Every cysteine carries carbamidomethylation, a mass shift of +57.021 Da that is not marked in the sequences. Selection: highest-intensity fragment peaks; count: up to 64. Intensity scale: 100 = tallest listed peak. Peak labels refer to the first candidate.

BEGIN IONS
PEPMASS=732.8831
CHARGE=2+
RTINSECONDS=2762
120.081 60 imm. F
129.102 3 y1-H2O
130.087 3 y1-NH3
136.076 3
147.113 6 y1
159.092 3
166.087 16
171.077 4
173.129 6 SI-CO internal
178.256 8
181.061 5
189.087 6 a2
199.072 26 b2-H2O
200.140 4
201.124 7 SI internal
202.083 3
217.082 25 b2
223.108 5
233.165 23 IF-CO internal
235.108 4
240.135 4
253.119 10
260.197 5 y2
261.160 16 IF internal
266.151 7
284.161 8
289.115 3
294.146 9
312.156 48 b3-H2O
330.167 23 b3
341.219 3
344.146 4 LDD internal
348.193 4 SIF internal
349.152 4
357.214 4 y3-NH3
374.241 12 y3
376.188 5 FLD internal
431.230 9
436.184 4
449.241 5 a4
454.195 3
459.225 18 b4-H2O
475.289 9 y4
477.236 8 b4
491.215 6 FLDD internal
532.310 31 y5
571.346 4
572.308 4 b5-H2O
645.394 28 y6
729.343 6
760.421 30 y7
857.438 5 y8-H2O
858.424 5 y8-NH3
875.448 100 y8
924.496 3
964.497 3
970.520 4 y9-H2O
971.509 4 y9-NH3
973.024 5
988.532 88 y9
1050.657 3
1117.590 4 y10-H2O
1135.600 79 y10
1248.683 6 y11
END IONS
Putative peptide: ESIFLDDLGTNLK
Estimated confidence: almost certain, 99%
Runners-up: none
Monoisotopic mass: 1463.7508 Da; Precursor mass error: +0.6 ppm; Cleavages seen: 11 of 12; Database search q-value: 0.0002; Protein match: Acyl-CoA dehydrogenase family member 10 (ACAD10, Q6JQN1); Position in protein: 207-219; Neutral mass: 1463.752 Da

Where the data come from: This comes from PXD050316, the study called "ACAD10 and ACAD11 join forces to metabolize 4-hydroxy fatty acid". In terms of species, the sample is from Homo sapiens. Sample conditions: material: cell lysate affinity pull-down; extract: anti-HA pull-down. Cleavage enzyme: trypsin. Acquired on Orbitrap Fusion Lumos with HCD.